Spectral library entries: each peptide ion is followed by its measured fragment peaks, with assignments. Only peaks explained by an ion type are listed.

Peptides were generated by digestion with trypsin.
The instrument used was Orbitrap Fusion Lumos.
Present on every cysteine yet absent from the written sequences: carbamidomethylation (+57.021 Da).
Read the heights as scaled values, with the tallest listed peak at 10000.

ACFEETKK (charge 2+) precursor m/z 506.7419
120.080;1089 (imm(F))
129.102;3196 (y1-H2O+)
130.086;895 (y1-NH3+)
133.042;432 (imm(C(cam)))
147.113;1127 (y1+)
204.080;1980 (a2+)
230.149;929 (internal TK)
232.075;3342 (b2+)
249.122;549 (internal FE-CO)
275.208;1219 (y2+)
277.118;700 (internal FE)
376.256;1087 (y3+)
406.161;472 (internal FEE)
462.216;577 (y7-H2O++)
487.289;387 (y4-H2O+)
616.333;464 (y5-H2O+)
634.337;3027 (y5+)
763.400;423 (y6-H2O+)
781.406;10000 (y6+)
924.409;942 (y7-NH3+)
941.438;3137 (y7+)
Est. probability: 0.99

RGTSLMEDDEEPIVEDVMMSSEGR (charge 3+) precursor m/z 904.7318
102.055;750 (imm(E))
104.053;332 (imm(M))
175.119;547 (y1+)
183.149;2920 (internal PI-CO)
211.144;1884 (internal PI)
217.082;209 (internal SE)
229.118;382 (internal VE)
232.140;1143 (y2+)
245.077;544 (internal ED)
259.092;249 (internal EE)
310.213;479 (internal PIV)
344.144;1292 (internal VED)
360.102;302 (internal EDD)
361.184;279 (y3+)
402.208;209 (b4+)
439.255;385 (internal EPIV)
448.214;1082 (y4+)
487.299;269 (a5+)
515.292;952 (b5+)
535.247;2498 (y5+)
554.282;1065 (internal PIVED)
567.742;313 (b10++)
646.333;1592 (b6+)
666.285;3103 (y6+)
725.338;213 (y13++)
737.326;223 (b13++)
747.381;237 (a7+)
775.374;1510 (b7+)
797.326;4961 (y7+)
890.401;1833 (b8+)
896.394;2913 (y8+)
1005.430;3625 (b9+)
1011.422;3184 (y9+)
1106.473;555 (a10+)
1122.462;390 (y10-H2O+)
1134.471;3022 (b10+)
1140.463;4541 (y10+)
1221.527;239 (y11-H2O+)
1235.517;2944 (a11+)
1239.522;3745 (y11+)
1245.493;656 (b11-H2O+)
1263.512;10000 (b11+)
1352.614;609 (y12+)
1360.564;1331 (b12+)
1445.663;1038 (a13+)
1449.672;2181 (y13+)
1473.653;1581 (b13+)
Est. probability: 0.99

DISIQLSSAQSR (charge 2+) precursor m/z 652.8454
101.071;1504 (imm(Q))
158.092;2834 (y1-NH3+)
175.119;1657 (y1+)
201.123;7102 (a2+)
229.118;2754 (b2+)
288.154;1192 (a3+)
298.138;3704 (b3-H2O+)
316.151;1882 (b3+)
411.224;1403 (b4-H2O+)
548.278;1818 (y5+)
635.309;7957 (y6+)
748.392;6412 (y7+)
858.443;1482 (y8-H2O+)
859.431;1354 (y8-NH3+)
876.450;10000 (y8+)
1076.571;3794 (y10+)
Est. probability: 0.99

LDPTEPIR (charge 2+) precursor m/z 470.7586
171.113;707 (internal PT-CO)
175.119;587 (y1+)
181.097;299 (internal PT-H2O)
185.092;131 (internal DP-CO)
199.107;649 (internal PT)
201.123;1016 (a2+)
213.086;168 (internal DP)
229.118;790 (b2+)
310.139;323 (internal PTE-H2O)
328.149;234 (internal PTE)
347.696;195 (y6-H2O++)
368.228;357 (y3-NH3+)
385.255;2368 (y3+)
496.284;209 (y4-H2O+)
514.298;1975 (y4+)
597.333;155 (y5-H2O+)
615.344;4128 (y5+)
694.383;477 (y6-H2O+)
712.397;10000 (y6+)
827.426;290 (y7+)
Est. probability: 0.99